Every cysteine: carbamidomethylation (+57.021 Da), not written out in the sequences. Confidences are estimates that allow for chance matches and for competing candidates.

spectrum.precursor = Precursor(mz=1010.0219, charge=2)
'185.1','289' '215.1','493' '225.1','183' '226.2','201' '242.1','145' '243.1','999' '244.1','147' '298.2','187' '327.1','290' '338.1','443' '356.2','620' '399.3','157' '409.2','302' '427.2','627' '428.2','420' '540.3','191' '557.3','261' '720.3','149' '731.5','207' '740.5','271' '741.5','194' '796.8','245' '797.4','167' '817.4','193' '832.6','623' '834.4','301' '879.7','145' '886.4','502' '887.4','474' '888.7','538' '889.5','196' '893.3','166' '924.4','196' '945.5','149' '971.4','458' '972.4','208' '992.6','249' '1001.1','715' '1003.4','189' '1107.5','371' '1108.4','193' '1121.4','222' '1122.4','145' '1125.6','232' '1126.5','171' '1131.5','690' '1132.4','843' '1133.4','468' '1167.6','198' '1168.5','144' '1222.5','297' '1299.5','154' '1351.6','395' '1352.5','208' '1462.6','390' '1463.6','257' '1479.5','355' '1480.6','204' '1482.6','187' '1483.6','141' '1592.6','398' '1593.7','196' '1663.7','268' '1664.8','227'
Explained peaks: y2 at 226.2 | y3 at 327.1 | y5 at 557.3 | y6 at 720.3 | y7 at 834.4 | y8 at 971.4 | y9 at 1107.5 | y10 at 1222.5 | y11 at 1351.6 | y12 at 1479.5 | y12++ at 740.5 | y13 at 1592.6 | y14 at 1663.7 | y14++ at 832.6 | y16++ at 945.5 | b2 at 243.1 | b3 at 356.2 | b4 at 427.2 | b5 at 540.3 | b7 at 797.4 | b11 at 1299.5 | y7-NH3 at 817.4 | b2-H2O at 225.1 | b3-H2O at 338.1 | b4-H2O at 409.2 | b10-H2O at 1167.6 | a2 at 215.1 | a4 at 399.3 | y13++ or b13++ at 796.8 | b12 or y12-NH3 at 1462.6 | prec-H2O++ at 1001.1 | y8 iso1 at 972.4 | y9 iso1 at 1108.4 | y11 iso1 at 1352.5 | y12 iso1 at 1480.6 | y13 iso1 at 1593.7 | y14 iso1 at 1664.8
Shortlist:
- ELIALQEDK[Label:13C(6)15N(2)]HNYETTAK[Label:13C(6)15N(2)] - confident
Mods: a heavy SILAC label on K9 and a heavy SILAC label on K17 | Precursor mass error: +0.1 ppm | Matched intensity: 61% | Bonds covered: 14 of 16 | Protein match: Sarcolemmal membrane-associated protein (SLMAP, Q14BN4) | Protein positions: 239-255

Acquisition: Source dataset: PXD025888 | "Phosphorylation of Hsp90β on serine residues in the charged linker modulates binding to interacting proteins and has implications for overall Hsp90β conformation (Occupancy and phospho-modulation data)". Species: Homo sapiens. Instrument of acquisition: Orbitrap Fusion. Fragment tolerance: 0.5 m/z.